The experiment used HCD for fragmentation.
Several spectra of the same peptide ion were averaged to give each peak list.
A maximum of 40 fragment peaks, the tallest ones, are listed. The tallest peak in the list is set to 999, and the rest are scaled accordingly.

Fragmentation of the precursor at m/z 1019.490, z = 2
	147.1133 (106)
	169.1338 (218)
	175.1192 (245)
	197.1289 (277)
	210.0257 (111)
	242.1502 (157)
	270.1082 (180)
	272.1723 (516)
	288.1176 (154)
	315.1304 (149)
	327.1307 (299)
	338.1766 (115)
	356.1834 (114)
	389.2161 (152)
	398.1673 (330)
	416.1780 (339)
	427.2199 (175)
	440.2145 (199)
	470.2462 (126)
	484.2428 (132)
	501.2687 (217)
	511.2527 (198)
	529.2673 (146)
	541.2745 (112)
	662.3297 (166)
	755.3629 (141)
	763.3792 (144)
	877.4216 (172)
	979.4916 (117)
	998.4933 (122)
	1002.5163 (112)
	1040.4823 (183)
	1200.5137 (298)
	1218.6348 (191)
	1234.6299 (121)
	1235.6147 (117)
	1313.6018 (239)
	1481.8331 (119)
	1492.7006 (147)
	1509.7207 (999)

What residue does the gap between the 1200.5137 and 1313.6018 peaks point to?
Taking the difference yields 113.0881, in agreement with leucine or isoleucine (L/I), residue mass 113.0841.

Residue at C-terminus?
That is lysine (K).

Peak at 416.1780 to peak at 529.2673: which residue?
The spacing comes out at 113.0893. That corresponds to leucine or isoleucine (L/I), residue mass 113.0841.

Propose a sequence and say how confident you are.
ASEAGIPVIC(+57.02)YNTC(+57.02)INQK - 99%

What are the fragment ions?
y1 (147.1133), int(PV-CO) (169.1338), int(PV) (197.1289), int(AGI) (242.1502), b3-H2O (270.1082), b3 (288.1176), y3 (389.2161), b5-H2O (398.1673), b5 (416.1780), int(PVIC(+57.02)) (470.2462), a6 (501.2687), b6-H2O (511.2527), b6 (529.2673), y5 (662.3297), y12^2 (755.3629), y6 (763.3792), y7 (877.4216), b10 (998.4933), y8 (1040.4823), y9 (1200.5137), y10 (1313.6018), y12-NH3 (1492.7006), y12 (1509.7207)

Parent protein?
ABC transporter periplasmic-binding protein YphF (yphF, P77269), residues 108 to 125.

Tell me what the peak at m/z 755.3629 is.
That peak, m/z 755.3629, is y12^2: the last 12 residues (PVICYNTCINQK), charge 2+.

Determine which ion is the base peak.
That peak, m/z 1509.7207, is y12: the last 12 residues (PVICYNTCINQK), charge 1+.

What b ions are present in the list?
b3, b5, b6 and b10.